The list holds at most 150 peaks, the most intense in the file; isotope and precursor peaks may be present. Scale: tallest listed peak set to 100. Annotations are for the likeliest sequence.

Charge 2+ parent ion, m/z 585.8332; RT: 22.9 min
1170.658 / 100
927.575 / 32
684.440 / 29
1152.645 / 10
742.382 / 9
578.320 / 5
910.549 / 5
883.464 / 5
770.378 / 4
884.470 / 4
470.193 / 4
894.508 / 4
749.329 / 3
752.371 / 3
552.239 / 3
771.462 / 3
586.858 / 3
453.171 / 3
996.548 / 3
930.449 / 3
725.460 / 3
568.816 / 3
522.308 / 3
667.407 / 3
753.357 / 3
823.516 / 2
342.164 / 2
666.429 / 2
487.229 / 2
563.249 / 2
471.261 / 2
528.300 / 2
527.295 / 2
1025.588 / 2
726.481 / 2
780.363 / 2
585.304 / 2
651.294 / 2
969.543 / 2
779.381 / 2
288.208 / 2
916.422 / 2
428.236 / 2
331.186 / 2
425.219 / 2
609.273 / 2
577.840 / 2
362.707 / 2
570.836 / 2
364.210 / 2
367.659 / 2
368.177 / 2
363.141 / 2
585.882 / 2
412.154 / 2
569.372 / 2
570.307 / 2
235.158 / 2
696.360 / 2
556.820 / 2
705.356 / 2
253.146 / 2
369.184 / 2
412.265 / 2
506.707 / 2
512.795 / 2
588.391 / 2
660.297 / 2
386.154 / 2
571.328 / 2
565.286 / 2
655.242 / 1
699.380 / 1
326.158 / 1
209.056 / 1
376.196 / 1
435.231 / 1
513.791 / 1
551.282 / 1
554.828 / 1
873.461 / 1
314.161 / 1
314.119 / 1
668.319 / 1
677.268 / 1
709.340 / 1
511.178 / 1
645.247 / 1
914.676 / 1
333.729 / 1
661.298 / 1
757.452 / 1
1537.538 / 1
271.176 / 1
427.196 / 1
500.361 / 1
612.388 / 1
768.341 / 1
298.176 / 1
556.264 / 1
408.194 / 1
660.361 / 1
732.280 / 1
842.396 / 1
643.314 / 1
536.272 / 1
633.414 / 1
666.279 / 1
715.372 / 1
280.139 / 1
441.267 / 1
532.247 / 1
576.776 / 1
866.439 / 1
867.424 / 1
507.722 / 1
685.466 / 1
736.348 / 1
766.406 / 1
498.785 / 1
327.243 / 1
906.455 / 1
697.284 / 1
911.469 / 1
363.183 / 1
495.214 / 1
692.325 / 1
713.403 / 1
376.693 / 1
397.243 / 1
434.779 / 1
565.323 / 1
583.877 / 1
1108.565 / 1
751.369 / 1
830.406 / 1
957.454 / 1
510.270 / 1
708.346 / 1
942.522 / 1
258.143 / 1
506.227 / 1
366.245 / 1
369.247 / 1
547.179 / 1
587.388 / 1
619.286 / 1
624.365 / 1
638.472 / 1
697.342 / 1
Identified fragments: 271.176 is y2-NH3, 288.208 is y2, 376.693 is b7-H2O(2+), 397.243 is PSVL internal, 412.265 is y7-NH3(2+), 470.193 is b4-NH3, 487.229 is b4, 498.785 is b9(2+), 500.361 is y4, 512.795 is y9-H2O(2+), 569.372 is y5-H2O, 666.429 is y6-H2O, 667.407 is y6-NH3, 684.440 is y6, 742.382 is a7, 752.371 is b7-H2O, 753.357 is b7-NH3, 770.378 is b7, 823.516 is y7-NH3, 866.439 is b8-NH3, 883.464 is b8, 884.470 is b8+i, 910.549 is y8-NH3, 927.575 is y8, 996.548 is b9, 1025.588 is y9-NH3, 1170.658 is parent
Peptide call: QDSRPSVLLR 0.99
Mods: none; Chemical formula: C49H87N17O16; Precursor mass error: +0.2 ppm; Share of listed intensity explained: 53%; Bond coverage: 6 of 9

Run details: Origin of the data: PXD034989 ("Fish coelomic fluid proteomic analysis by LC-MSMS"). Whole fluids stacked on NuPAGE gel and in-gel trypsin digested; HPLC fractions digested in solution. nanoLC on Aurora C18 column with 120 min (fluids) or 40 min (fractions) gradient, timsTOF Pro PASEF DDA. The digestion used trypsin. Tandem mass spectra were obtained on timsTOF Pro.